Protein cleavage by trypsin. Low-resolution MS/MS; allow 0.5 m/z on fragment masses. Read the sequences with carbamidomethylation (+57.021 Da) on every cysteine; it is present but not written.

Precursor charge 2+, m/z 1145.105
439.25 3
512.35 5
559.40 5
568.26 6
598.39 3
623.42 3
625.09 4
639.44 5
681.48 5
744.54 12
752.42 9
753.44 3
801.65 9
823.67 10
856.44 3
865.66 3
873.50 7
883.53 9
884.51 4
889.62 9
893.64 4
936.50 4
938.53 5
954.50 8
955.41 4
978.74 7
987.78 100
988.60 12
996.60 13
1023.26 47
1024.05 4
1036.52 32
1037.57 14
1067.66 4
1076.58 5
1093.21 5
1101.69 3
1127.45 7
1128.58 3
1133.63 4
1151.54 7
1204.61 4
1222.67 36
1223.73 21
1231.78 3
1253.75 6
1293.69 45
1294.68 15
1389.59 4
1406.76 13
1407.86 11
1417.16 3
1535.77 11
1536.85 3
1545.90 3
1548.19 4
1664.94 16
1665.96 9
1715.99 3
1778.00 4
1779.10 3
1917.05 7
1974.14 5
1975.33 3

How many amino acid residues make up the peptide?
21 residues.

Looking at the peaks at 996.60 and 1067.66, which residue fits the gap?
The residue mass of alanine (A) is 71.04, which matches the gap of 71.06.

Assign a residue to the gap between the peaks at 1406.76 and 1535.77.
Subtraction gives 129.01, which matches the residue mass of glutamate (E) (129.04).

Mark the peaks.
  512.35 b5
  559.40 y5
  744.54 y7
  856.44 y8-NH3
  873.50 y8
  883.53 b8
  884.51 b8 iso1
  889.62 y16²⁺
  987.78 y18²⁺
  996.60 b9
  1023.26 y19²⁺
  1036.52 y9
  1037.57 y9 iso1
  1067.66 b10
  1133.63 y10-H2O
  1151.54 y10
  1204.61 y11-H2O
  1222.67 y11
  1223.73 y11 iso1
  1253.75 b12
  1293.69 y12
  1294.68 y12 iso1
  1406.76 y13
  1407.86 y13 iso1
  1535.77 y14
  1536.85 y14 iso1
  1545.90 b14
  1664.94 y15
  1665.96 y15 iso1
  1778.00 y16
  1779.10 y16 iso1
  1917.05 b18
  1974.14 y18
  1975.33 y18 iso1

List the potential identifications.
MIAPVLEELAADYEGKADILK
How sure: 99%
Alternatives: nothing close

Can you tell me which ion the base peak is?
That's y18²⁺ at m/z 987.78, in other words the last 18 residues (PVLEELAADYEGKADILK), charge 2+.

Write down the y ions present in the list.
y5, y7, y8, y9, y10, y11, y12, y13, y14, y15, y16, y18 and y19.